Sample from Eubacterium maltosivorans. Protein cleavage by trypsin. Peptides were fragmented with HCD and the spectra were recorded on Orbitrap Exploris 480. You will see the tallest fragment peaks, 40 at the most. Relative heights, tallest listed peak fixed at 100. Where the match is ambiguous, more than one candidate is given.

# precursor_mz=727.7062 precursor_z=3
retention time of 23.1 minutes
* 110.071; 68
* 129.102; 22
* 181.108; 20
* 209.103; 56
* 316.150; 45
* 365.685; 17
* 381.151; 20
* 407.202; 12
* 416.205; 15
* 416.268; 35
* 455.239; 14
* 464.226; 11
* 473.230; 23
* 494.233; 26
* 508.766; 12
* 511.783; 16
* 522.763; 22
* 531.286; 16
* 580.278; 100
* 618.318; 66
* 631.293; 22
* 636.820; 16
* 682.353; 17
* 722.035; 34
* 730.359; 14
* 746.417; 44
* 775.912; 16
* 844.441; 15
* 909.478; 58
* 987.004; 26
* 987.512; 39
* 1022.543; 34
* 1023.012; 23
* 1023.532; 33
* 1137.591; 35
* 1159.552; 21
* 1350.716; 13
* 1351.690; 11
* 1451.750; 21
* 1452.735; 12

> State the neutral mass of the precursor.
Using (m/z − 1.00728) × 3, the mass is 2180.097 Da.

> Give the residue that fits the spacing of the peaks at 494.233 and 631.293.
The spacing comes out at 137.060. That corresponds to histidine (H), residue mass 137.059.

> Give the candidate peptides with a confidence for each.
HAGDLHVTNVDIYKSDGIAR, 99%

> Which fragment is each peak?
580.278 is b11++, 110.071 is imm. H, 618.318 is y6, 909.478 is y8, 209.103 is b2, 316.150 is b6++, 746.417 is y7, 987.512 is y18++ 13C, 1137.591 is y10, 722.035 is prec-NH3+++, 987.004 is y18++, 494.233 is b5, 473.230 is b9++, 631.293 is b6, 522.763 is b10++, 1451.750 is y13, 1159.552 is b11, 381.151 is b4, 181.108 is a2, 365.685 is b7++, 511.783 is y9++, 531.286 is y5, 775.912 is y14++, 636.820 is b12++, 416.205 is b8++, 844.441 is y15++, 730.359 is b7, 455.239 is y8++, 1350.716 is y12, 407.202 is b8-H2O++, 464.226 is b9-H2O++

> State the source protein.
FAD-binding protein (CPZ25_013410, A0A4P9CC13), residues 352 to 371.